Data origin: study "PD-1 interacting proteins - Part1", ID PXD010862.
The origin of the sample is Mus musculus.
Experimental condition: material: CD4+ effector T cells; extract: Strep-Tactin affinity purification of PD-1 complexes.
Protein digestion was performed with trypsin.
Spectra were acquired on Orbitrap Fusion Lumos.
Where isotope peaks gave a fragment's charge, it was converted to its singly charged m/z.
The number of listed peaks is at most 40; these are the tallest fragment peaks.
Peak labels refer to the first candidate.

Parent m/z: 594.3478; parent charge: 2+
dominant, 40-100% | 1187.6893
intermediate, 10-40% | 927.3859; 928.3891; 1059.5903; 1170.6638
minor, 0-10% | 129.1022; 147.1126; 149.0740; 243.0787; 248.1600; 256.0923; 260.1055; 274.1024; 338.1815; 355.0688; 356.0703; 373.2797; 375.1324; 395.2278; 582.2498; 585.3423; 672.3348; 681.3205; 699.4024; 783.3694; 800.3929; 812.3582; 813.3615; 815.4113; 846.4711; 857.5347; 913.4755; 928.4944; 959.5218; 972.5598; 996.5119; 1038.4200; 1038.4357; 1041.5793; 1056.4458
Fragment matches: y(1) = 147.1126, y(3) = 373.2797, y(7) = 857.5347, y(8) = 972.5598, y(9) = 1059.5903, b(7) = 815.4113, b(8) = 928.4944, b(9) = 1041.5793, y(1)-H2O = 129.1022, precursor-H2O++ = 585.3423, precursor = 1187.6893
Top hit: KSDLEIELLK 90%
Elemental formula: C53H94N12O18; Calculated monoisotopic mass: 1186.6809 Da; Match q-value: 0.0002; Source protein: Protein FAM107B (Fam107b, Q3TGF2); Position in protein: 77-86